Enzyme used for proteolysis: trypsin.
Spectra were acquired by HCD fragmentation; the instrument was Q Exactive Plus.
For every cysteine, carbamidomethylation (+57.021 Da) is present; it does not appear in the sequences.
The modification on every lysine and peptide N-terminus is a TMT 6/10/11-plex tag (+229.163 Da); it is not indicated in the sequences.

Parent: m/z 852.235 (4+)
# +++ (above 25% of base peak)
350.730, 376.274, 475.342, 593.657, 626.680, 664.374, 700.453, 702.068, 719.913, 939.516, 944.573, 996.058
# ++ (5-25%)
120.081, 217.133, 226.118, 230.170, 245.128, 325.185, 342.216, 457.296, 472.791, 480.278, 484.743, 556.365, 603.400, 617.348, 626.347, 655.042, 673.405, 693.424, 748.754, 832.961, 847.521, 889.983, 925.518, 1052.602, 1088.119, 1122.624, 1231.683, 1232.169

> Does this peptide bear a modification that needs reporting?
No modifications to list.

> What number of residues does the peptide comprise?
Peptide length = 24 residues.

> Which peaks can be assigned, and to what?
376.27 y1, 475.34 y2, 603.40 y3, 700.45 y4, 350.73 y4++, 847.52 y5, 944.57 y6, 472.79 y6++, 1231.68 y9, 457.30 b2, 556.37 b3, 693.42 b4, 484.74 b6++, 719.91 b8++, 480.28 b8+++, 832.96 b10++, 889.98 b11++, 593.66 b11+++, 939.52 b12++, 626.68 b12+++, 996.06 b13++, 664.37 b13+++, 1052.60 b14++, 702.07 b14+++, 1088.12 b15++, 342.22 y4-NH3++, 1122.62 b16-H2O++, 217.13 internal-PF-CO, 226.12 internal-PQ, 245.13 internal-PF, 325.19 internal-PQV, 120.08 F immonium, 230.17 tag ion

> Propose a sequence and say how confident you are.
NIVHCDLKPENVLLASAEPFPQVK
Match confidence: almost certain
Close rivals: -

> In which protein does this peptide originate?
Serine/threonine-protein kinase (PRKD3, E1C6T4), residues 694 to 717.

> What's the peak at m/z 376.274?
For m/z 376.274, the assignment is y1: the last residue (K), charge 1+.